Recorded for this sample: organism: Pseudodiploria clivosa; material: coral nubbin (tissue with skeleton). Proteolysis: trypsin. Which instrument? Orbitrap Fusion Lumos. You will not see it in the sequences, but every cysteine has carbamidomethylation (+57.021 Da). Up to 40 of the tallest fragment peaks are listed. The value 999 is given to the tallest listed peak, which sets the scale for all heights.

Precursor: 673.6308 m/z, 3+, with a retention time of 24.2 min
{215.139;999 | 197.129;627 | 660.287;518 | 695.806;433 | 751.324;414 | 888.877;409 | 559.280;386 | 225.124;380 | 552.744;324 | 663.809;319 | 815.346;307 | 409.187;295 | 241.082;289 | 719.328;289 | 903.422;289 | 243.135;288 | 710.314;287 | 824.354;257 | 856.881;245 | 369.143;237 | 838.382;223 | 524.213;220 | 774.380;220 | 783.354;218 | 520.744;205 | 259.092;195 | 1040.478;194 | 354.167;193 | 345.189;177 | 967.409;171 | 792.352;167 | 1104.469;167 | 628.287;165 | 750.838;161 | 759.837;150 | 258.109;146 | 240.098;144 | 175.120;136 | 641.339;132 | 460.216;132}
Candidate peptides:
- ELEEQASQHEQSVN(deam)SM(ox)R	99%
Elemental formula: C79H127N25O35S | Monoisotopic mass: 2017.8647 Da | Bonds covered: 12 of 16
Labelled peaks: 175.120: y1; 409.187: y3; 524.213: y4; 710.314: y6; 838.382: y7; 967.409: y8; 1104.469: y9; 552.744: y9 2+; 660.287: y11 2+; 695.806: y12 2+; 759.837: y13 2+; 824.354: y14 2+; 888.877: y15 2+; 243.135: b2; 345.189: y3-CH4SO; 460.216: y4-CH4SO; 559.280: y5-CH4SO; 774.380: y7-CH4SO; 903.422: y8-CH4SO; 1040.478: y9-CH4SO; 520.744: y9-CH4SO 2+; 628.287: y11-CH4SO 2+; 663.809: y12-CH4SO 2+; 750.838: y13-H2O 2+; 751.324: y13-NH3 2+; 792.352: y14-CH4SO 2+; 815.346: y14-H2O 2+; 856.881: y15-CH4SO 2+; 225.124: b2-H2O; 354.167: b3-H2O; 215.139: a2; 240.098: internal EQ-H2O; 241.082: internal EE-H2O; 258.109: internal EQ; 259.092: internal EE